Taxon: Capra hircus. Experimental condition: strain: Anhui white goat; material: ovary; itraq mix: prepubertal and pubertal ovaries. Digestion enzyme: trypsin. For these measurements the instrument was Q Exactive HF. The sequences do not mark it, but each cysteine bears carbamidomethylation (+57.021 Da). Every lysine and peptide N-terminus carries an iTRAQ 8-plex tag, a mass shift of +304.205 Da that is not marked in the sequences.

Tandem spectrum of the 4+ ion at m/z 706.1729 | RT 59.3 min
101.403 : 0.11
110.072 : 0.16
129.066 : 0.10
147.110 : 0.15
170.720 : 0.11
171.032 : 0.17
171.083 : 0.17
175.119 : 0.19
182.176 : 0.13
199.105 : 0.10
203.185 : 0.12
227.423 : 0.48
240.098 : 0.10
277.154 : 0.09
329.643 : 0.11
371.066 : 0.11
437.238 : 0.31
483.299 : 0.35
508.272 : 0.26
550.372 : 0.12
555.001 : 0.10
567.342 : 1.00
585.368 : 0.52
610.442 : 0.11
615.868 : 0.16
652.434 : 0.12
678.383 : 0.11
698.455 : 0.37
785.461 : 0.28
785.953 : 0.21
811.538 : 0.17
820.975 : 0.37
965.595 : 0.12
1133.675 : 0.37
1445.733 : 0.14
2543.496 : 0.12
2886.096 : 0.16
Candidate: NKNPAPPLEAIEQILPTLVR, good, 90%
Modified residues: only the fixed ones
Molecular formula: C114[13C]14H217N33[15N]2O35
Mass error: -2.2 ppm
Cleavages seen: 9 of 19
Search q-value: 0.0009
Neutral mass: 2820.662 Da
Order not fixed by the main ion series: N1-N3, P4-A5, P7-E9, I11-Q13, P16-V19
Peak identities:
  175.119 y1
  199.105 internal-PT
  437.238 internal-PPLE
  483.299 b3(2+)
  508.272 internal-PPLEA
  567.342 b5(2+)
  585.368 y5
  615.868 b6(2+)
  698.455 y6
  785.461 b9(2+)
  811.538 y7
  820.975 b10(2+)
  965.595 b3
  1133.675 b5